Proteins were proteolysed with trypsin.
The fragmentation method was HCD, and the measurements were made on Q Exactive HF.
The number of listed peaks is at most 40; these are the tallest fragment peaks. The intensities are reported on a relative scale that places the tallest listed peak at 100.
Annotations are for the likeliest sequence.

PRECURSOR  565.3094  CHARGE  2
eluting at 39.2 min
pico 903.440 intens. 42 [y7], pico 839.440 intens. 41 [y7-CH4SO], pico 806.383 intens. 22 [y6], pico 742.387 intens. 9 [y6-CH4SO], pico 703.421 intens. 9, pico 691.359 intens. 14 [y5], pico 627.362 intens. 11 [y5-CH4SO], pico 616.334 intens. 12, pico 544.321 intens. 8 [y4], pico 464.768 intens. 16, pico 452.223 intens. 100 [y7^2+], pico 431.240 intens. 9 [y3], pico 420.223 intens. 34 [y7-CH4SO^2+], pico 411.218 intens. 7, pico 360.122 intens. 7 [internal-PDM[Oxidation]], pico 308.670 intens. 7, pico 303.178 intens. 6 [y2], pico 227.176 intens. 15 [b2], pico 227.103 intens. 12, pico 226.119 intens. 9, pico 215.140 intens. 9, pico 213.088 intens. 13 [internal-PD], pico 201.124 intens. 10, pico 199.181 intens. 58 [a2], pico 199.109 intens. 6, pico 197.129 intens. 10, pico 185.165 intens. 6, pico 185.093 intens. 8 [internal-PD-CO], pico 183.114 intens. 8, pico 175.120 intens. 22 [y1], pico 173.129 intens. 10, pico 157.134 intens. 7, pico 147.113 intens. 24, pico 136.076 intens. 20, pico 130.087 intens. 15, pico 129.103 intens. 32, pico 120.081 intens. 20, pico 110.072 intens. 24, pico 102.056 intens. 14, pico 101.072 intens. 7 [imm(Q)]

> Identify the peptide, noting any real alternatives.
ILPDM[Oxidation]LQQR - almost certain, 99%

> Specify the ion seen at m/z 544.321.
The ion at m/z 544.321 is y4, corresponding to the last 4 residues (LQQR), charge 1+.

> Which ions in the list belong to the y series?
y1, y2, y3, y4, y5, y6 and y7.